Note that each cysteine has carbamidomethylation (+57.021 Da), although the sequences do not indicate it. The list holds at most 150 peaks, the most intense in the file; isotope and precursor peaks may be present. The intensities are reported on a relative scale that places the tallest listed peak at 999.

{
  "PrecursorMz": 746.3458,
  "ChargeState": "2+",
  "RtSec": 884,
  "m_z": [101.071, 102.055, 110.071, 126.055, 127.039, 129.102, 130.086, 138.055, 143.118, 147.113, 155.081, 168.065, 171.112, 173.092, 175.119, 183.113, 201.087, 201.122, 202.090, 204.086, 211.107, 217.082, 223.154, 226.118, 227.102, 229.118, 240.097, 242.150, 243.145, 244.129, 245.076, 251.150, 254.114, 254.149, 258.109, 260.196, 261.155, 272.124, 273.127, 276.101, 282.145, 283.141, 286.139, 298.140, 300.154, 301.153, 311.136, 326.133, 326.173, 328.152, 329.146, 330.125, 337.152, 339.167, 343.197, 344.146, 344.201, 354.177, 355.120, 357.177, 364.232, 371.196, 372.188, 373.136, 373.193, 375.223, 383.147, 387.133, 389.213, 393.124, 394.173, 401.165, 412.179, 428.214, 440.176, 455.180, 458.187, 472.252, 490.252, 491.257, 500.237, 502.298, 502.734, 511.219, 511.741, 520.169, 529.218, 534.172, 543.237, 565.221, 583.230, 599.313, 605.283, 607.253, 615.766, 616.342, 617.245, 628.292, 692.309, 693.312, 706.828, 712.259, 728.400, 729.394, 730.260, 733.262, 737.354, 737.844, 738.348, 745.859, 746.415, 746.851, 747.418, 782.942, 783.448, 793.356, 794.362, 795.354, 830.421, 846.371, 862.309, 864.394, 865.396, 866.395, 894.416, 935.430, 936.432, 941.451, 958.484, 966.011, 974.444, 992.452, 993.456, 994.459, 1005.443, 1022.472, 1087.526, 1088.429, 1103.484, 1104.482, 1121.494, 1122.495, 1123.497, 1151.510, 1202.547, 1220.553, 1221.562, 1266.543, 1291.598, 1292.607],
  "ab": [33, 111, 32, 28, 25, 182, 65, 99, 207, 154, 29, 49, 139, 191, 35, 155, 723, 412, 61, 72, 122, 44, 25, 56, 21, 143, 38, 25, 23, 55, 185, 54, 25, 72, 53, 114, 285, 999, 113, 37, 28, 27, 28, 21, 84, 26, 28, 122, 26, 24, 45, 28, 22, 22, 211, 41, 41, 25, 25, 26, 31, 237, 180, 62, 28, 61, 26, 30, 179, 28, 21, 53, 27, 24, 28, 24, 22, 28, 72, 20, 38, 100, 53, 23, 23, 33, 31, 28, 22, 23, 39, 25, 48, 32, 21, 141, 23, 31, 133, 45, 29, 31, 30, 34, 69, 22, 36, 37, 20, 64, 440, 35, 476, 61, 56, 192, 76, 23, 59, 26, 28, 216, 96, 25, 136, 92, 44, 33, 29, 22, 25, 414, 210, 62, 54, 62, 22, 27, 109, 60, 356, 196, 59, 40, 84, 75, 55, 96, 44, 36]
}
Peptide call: AEAVEGAATSDDDLK 0.99
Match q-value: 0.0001
Precursor neutral mass: 1490.677 Da
Fragment matches: imm E at 102.055 | y1-H2O at 129.102 | y1-NH3 at 130.086 | internal-AV-CO at 143.118 | y1 at 147.113 | internal-AV at 171.112 | a2 at 173.092 | b2 at 201.087 | internal-VE-CO at 201.122 | b2 isotope at 202.090 | internal-VE-H2O at 211.107 | internal-VE at 229.118 | internal-EGA-H2O at 240.097 | a3 at 244.129 | b3-H2O at 254.114 | internal-EGA at 258.109 | y2 at 260.196 | b3 at 272.124 | b3 isotope at 273.127 | internal-EAV-H2O at 282.145 | internal-VEG at 286.139 | internal-EAV at 300.154 | internal-GAAT at 301.153 | internal-EGAA at 329.146 | a4 at 343.197 | internal-DDL at 344.146 | a4 isotope at 344.201 | internal-AVEG at 357.177 | b4 at 371.196 | y3 at 375.223 | y4 at 490.252 | y4 isotope at 491.257 | b5 at 500.237 | y5 at 605.283 | b7 at 628.292 | y6 at 692.309 | y6 isotope at 693.312 | y7 at 793.356 | y7 isotope at 794.362 | y8 at 864.394 | y8 isotope at 865.396 | y8 2nd isotope at 866.395 | y9 at 935.430 | y9 isotope at 936.432 | y10-H2O at 974.444 | y10 at 992.452 | y10 isotope at 993.456 | y10 2nd isotope at 994.459 | y11-H2O at 1103.484 | y11-H2O isotope at 1104.482 | y11 at 1121.494 | y11 isotope at 1122.495 | y11 2nd isotope at 1123.497 | y12-H2O at 1202.547 | y12 at 1220.553 | y12 isotope at 1221.562 | y13 at 1291.598 | y13 isotope at 1292.607

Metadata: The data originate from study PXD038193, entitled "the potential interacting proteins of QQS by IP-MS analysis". Organism: Arabidopsis thaliana. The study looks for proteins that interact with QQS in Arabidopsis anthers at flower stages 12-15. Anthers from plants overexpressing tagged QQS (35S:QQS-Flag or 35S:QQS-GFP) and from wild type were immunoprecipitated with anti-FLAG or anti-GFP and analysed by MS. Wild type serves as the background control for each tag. Recorded for this sample: material: anthers; time: flower stage 12-15; genotype: QQS overexpression (35S:QQS-GFP); extract: anti-GFP immunoprecipitation. The protease here was trypsin. Precursors were fragmented using HCD; instrument: LTQ.